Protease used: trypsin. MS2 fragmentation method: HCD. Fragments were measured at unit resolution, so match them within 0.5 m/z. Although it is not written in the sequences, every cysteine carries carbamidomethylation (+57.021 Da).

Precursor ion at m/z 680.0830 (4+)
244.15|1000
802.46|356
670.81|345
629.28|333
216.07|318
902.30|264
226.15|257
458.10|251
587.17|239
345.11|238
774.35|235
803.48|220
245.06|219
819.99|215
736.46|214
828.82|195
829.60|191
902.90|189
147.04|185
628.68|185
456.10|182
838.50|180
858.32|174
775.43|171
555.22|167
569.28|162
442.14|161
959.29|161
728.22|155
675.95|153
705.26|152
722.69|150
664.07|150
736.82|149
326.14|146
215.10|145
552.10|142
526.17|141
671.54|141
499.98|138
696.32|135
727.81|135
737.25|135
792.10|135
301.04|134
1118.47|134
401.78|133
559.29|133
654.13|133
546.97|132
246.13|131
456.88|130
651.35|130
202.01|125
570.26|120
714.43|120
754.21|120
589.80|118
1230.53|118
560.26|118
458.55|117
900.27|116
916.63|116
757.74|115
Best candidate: KTSQLTDHSEETNSDELSKELTPK, 99%
Formula: C112H185N31O47
Precursor mass error: -0.4 ppm
Explained intensity: 35%
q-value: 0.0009
Order not shown by the fragments: K1-D7, H8-S9, T12-N13, S14-E16, S18-K19, E20-L21
Labelled peaks:
244.15|1000 (y2)
802.46|356 (y7)
670.81|345 (?)
629.28|333 (b11++)
216.07|318 (?)
902.30|264 (b16++)
226.15|257 (?)
458.10|251 (y4 or y8++)
587.17|239 (y5)
345.11|238 (y3)
774.35|235 (b7)
803.48|220 (y7 13C)
245.06|219 (?)
819.99|215 (?)
736.46|214 (b13++)
828.82|195 (?)
829.60|191 (?)
902.90|189 (?)
147.04|185 (y1)
628.68|185 (?)
456.10|182 (?)
838.50|180 (?)
858.32|174 (?)
775.43|171 (?)
555.22|167 (?)
569.28|162 (y5-H2O)
442.14|161 (?)
959.29|161 (?)
728.22|155 (?)
675.95|153 (?)
705.26|152 (?)
722.69|150 (?)
664.07|150 (?)
736.82|149 (?)
326.14|146 (?)
215.10|145 (?)
552.10|142 (?)
526.17|141 (?)
671.54|141 (?)
499.98|138 (b9++)
696.32|135 (?)
727.81|135 (?)
737.25|135 (?)
792.10|135 (?)
301.04|134 (?)
1118.47|134 (?)
401.78|133 (y7++)
559.29|133 (?)
654.13|133 (?)
546.97|132 (?)
246.13|131 (?)
456.88|130 (?)
651.35|130 (?)
202.01|125 (a2)
570.26|120 (?)
714.43|120 (?)
754.21|120 (?)
589.80|118 (?)
1230.53|118 (?)
560.26|118 (?)
458.55|117 (?)
900.27|116 (?)
916.63|116 (?)
757.74|115 (?)